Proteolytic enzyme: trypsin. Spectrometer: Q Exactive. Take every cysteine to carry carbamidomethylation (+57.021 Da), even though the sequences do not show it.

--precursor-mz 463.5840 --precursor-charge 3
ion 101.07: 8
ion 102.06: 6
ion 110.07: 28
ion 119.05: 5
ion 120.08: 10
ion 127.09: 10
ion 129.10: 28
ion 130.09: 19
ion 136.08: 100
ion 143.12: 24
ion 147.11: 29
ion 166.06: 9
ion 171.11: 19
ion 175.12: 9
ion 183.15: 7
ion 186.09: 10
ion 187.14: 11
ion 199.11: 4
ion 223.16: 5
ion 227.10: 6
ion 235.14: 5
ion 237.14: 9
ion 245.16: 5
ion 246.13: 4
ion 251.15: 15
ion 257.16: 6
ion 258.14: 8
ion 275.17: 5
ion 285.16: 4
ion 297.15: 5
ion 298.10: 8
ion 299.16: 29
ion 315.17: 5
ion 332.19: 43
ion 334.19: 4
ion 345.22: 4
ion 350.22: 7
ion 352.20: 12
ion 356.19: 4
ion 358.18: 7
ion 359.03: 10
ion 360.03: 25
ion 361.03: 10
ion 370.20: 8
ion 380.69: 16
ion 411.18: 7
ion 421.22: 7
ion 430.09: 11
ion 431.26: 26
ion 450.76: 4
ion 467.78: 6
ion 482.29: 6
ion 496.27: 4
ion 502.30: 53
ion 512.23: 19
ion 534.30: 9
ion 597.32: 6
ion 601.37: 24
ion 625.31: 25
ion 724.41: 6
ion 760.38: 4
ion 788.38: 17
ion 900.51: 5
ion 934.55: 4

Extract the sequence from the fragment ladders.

The precursor ion (m/z 463.5840, charge 3+) has a neutral mass of 1387.730 Da.

The y series is read from the C-terminus and starts from water plus a proton (19.018):
y1 147.11: +128.09 = K
y2 275.17: +128.06 = Q
y3 332.19: +57.02 = G
y4 431.26: +99.07 = V
y5 502.30: +71.04 = A
y6 601.37: +99.07 = V
From the final y ion to the full peptide (MH+): 787.37 = a gap (residues unknown)

From the N-terminus, the b series, with one proton (1.007) as its origin:
b? 352.20: +351.19 = a gap (residues unknown)
b? 512.23: +160.03 = C(+57.02)
b? 625.31: +113.08 = L/I
b? 788.38: +163.07 = Y

That gives [351.19]CLYVAVGQK; these steps do not settle the rest. Leu and Ile weigh the same, so both are written L.

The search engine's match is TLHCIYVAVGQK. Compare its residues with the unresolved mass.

- TLH: calculated 351.191, observed 351.19
The whole peptide comes to 1387.728 Da, against 1387.730 measured.

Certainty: 99%
Ions assigned: 101.07 = Imm-Q, 110.07 = Imm-H, 129.10 = y1-H2O, 130.09 = y1-NH3, 136.08 = Imm-Y, 143.12 = internal-VA-CO, 147.11 = y1, 171.11 = internal-VA, 186.09 = internal-GQ, 187.14 = a2, 223.16 = internal-LH-CO, 251.15 = internal-LH, 257.16 = y2-H2O, 258.14 = y2-NH3, 275.17 = y2, 285.16 = internal-VGQ, 298.10 = internal-HC, 315.17 = y3-NH3, 332.19 = y3, 334.19 = b3-H2O, 352.20 = b3, 356.19 = internal-AVGQ, 411.18 = internal-LHC, 431.26 = y4, 502.30 = y5, 512.23 = b4, 597.32 = a5, 601.37 = y6, 625.31 = b5, 760.38 = a6, 788.38 = b6